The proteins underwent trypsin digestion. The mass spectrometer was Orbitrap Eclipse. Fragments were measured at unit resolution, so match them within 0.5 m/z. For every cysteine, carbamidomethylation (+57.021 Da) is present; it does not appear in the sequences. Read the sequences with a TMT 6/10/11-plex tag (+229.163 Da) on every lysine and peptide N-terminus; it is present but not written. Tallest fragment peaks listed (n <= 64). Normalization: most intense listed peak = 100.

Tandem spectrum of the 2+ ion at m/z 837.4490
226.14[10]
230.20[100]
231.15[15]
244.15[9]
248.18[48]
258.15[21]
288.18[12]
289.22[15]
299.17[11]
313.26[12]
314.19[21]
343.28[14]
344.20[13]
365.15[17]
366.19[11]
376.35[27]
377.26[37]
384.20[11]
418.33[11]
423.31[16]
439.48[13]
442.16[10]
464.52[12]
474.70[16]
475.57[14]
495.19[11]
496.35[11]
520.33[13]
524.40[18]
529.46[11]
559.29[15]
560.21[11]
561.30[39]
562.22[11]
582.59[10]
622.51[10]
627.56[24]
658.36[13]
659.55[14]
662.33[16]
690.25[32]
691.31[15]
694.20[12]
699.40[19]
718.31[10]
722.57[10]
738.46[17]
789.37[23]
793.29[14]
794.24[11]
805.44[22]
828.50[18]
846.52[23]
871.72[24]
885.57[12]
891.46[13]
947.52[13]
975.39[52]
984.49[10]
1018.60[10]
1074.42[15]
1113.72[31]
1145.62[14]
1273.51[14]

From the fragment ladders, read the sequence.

A precursor at m/z 837.4490 with charge 2+ means a neutral mass of 1672.883 Da.

y series, C-terminal end first, starting from the mass of water plus a proton (19.018):
y2 288.18: +269.16 = perhaps L/I + R (order unknown)
y4 529.46: +241.28 = perhaps L/I + Q (order unknown)
y6 699.40: +169.94 = perhaps A + V, or G + L/I (order unknown)
y7 828.50: +129.10 = E
y8 885.57: +57.07 = G
y9 984.49: +98.92 = V
y10 1113.72: +129.23 = E
End of the y ladder to MH+: 560.17 = a gap (residues unknown)

b ions read from the N-terminal end; the starting point is a proton (1.007):
b 561.30: +560.29 = a gap (residues unknown)
b 690.25: +128.95 = E
b 789.37: +99.12 = V
b 846.52: +57.15 = G
b 975.39: +128.87 = E
b 1074.42: +99.03 = V
b 1145.62: +71.20 = A
b 1273.51: +127.89 = Q
Last b ion to whole peptide (MH+, less water): 382.37 = a gap (residues unknown)

The complement of y 288.18 lies 113.21 from b 1273.51: L/I

Together the steps give [gap 560.29]EVGEVAQL[gap 269.16], with each open stretch written as its mass. Any L could be I.

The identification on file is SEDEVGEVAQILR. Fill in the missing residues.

- (tmt)-SED: calculated 560.264, observed 560.29
- LR: calculated 269.185, observed 269.16
Peptide mass: 1672.883 Da (calculated).

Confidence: almost certain, 99%
Peak identities:
975.39	b7
561.30	b3
690.25	b4
1113.72	y10
789.37	b5
846.52	b6
699.40	y6
828.50	y7
662.33	a4
289.22	a1
1074.42	b8
691.31	b4 isotope
1273.51	b10
1145.62	b9
288.18	y2
885.57	y8
529.46	y4
562.22	b3 isotope
418.33	a2
984.49	y9